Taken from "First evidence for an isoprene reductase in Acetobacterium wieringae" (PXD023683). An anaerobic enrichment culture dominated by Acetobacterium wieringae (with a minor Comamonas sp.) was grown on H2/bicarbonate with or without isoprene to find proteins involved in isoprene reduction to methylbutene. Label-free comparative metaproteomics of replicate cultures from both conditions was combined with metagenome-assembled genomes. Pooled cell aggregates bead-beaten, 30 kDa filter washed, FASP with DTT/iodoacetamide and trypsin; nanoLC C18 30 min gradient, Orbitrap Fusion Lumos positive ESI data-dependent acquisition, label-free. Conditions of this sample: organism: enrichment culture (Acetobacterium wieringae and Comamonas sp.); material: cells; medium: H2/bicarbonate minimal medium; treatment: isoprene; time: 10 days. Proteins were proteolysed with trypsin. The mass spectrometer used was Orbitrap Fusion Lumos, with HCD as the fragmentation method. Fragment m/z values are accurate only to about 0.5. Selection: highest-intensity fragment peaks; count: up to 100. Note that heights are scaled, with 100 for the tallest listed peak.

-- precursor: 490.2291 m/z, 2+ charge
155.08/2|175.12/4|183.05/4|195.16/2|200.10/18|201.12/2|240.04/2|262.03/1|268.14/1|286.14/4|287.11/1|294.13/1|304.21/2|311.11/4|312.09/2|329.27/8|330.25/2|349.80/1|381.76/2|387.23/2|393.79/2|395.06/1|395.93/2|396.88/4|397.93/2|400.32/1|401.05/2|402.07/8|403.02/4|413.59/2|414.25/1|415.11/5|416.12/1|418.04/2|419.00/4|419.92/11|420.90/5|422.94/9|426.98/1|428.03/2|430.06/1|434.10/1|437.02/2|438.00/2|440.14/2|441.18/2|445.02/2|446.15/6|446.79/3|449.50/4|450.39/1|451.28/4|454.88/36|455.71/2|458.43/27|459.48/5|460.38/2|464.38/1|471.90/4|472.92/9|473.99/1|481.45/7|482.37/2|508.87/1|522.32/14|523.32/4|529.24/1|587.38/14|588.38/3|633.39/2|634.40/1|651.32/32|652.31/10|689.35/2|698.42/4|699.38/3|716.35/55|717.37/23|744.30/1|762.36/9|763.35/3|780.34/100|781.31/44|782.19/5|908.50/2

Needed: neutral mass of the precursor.
978.444 Da; that is (m/z − 1.00728) times 2.

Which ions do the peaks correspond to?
[(175.12, "y1"), (451.28, "y3"), (522.32, "y4"), (651.32, "y5"), (780.34, "y6"), (454.88, "y7^2+"), (200.10, "b2"), (329.27, "b3"), (458.43, "b4"), (286.14, "y2-H2O"), (762.36, "y6-H2O"), (481.45, "p-H2O^2+"), (459.48, "b4 isotope"), (523.32, "y4 isotope"), (652.31, "y5 isotope"), (781.31, "y6 isotope")]

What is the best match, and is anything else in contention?
1. AKEEAM[Oxidation]ER (confident, 99%)

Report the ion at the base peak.
The peak at m/z 780.34 is the ion y6, which here means the last 6 residues (EEAMER), charge 1+.

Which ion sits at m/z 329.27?
At m/z 329.27 the ion is b3, which denotes the first 3 residues (AKE), charge 1+.

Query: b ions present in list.
b2, b3 and b4.